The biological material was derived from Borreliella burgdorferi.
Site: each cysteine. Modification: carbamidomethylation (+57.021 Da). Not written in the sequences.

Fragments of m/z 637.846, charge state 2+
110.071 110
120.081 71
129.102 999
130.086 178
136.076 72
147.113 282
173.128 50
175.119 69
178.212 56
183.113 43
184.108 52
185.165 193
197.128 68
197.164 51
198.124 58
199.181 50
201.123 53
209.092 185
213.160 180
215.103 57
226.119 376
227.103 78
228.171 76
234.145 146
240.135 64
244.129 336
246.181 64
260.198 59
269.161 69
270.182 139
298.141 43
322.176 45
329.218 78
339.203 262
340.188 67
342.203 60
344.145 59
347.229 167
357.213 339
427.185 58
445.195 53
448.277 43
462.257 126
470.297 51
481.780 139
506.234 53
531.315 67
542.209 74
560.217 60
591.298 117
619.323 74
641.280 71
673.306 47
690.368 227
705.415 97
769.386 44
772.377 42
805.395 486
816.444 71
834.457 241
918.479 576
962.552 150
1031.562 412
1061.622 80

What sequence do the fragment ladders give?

Precursor neutral mass is 1273.677 Da (m/z 637.846, charge state 2+).

For the y series, read from the C-terminus and start from water plus a proton (19.018):
y1 147.113: +128.095 = K
y2 246.181: +99.068 = V
y3 347.229: +101.048 = T
y4 462.257: +115.028 = possibly D
y5 591.298: +129.041 = E
y6 690.368: +99.070 = V
y7 805.395: +115.027 = D
y8 918.479: +113.084 = L/I
y9 1031.562: +113.083 = L/I
From the final y ion to the whole peptide (MH+): 243.12 = a mass that would fit D + K, or R + S

b series | from N-terminus | start H+ (1.007):
b2 244.129: +243.122 = a mass that would fit D + K, or R + S
b3 357.213: +113.084 = L/I
b4 470.297: +113.084 = L/I

From these steps alone: [gap 243.122]LLDVE[gap 115.028]TVK. Each L may be isoleucine.

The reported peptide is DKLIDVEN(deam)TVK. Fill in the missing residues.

DK accounts for the 243.122 gap (calc. 243.122).
N(deam) accounts for the 115.028 gap (calc. 115.027).
Peptide mass: 1273.677 Da (calculated).

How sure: 99%
Ions assigned: y_1 +K = 147.113 | y_2 +V = 246.181 | y_3 +T = 347.229 | y_4 +N(deam) = 462.257 | y_5 +E = 591.298 | y_6 +V = 690.368 | y_7 +D = 805.395 | y_8 +I = 918.479 | y_9 +L = 1031.562 | b_2 +DK = 244.129 | b_3 +L = 357.213 | b_4 +I = 470.297 | y_1-H2O = 129.102 | y_1-NH3 = 130.086 | y_2-H2O = 228.171 | b_2-H2O = 226.119 | b_2-NH3 = 227.103 | b_3-H2O = 339.203 | b_3-NH3 = 340.188 | a_3 = 329.218 | int. TV-CO = 173.128 | int. TV-H2O = 183.113 | int. TV = 201.123 | int. DV = 215.103 | int. LID = 342.203 | int. DVE = 344.145 | int. VEN(deam)T = 445.195